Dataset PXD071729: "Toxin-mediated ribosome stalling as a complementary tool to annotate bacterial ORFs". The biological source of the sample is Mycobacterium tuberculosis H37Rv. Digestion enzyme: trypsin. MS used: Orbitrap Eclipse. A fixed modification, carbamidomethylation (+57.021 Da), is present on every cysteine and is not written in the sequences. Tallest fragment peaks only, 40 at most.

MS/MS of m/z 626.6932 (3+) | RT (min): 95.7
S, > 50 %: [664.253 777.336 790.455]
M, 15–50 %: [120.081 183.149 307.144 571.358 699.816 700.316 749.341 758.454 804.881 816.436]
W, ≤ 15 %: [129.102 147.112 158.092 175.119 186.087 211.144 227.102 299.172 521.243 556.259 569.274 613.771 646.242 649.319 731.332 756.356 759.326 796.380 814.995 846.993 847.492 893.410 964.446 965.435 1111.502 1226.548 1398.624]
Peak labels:
y1: 175.12
y5: 571.36
y14^2+: 790.46
y15^2+: 846.99
b2: 186.09
b3: 299.17
y14-CH4SO^2+: 758.45
y15-CH4SO^2+: 815.00
a2: 158.09
y15^2+ isotope: 847.49
Leading candidate: NALPDRPLIAM(ox)VPVSLR
Reliability: good, 90%
PTMs: oxidation on M11
Elemental formula: C83H144N24O23S
Share of listed intensity explained: 28%
Cleavages seen: 4 of 16
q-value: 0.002
Species: Mycobacterium tuberculosis
Neutral mass: 1877.058 Da